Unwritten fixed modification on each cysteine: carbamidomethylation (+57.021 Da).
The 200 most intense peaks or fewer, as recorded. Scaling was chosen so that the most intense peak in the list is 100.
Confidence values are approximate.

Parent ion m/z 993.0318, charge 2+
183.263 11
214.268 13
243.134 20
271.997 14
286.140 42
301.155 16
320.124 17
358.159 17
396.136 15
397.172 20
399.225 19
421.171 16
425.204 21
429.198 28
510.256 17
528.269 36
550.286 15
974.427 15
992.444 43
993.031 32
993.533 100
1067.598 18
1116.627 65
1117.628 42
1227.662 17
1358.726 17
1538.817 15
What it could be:
* VADLEVNQPDKILTTNSK 90%
Calculated mass: 1984.0477 Da | Error: +0.7 ppm | Share of listed intensity explained: 52% | Taxon: Flavobacterium johnsoniae | Stretches of unproven order: V1-D3, N7-Q8, P9-L13, T14-K18
Marked peaks:
m/z 243.134: int. LE
m/z 286.140: b3
m/z 358.159: int. DLE
m/z 399.225: b4
m/z 429.198: int. ADLE
m/z 510.256: b5-18
m/z 528.269: b5
m/z 550.286: y5
m/z 993.031: prec^2
m/z 1116.627: y10
m/z 1117.628: y10 iso1
m/z 1227.662: y11-17
m/z 1358.726: y12

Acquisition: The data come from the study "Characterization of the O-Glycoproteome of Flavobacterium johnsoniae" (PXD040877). Source organism: Flavobacterium johnsoniae UW101. Sample conditions: strain: UW101; extract: SDS-PAGE gel bands, trypsin digest. The protein sample was treated with trypsin for digestion. The instrument in this experiment was Orbitrap Fusion Lumos.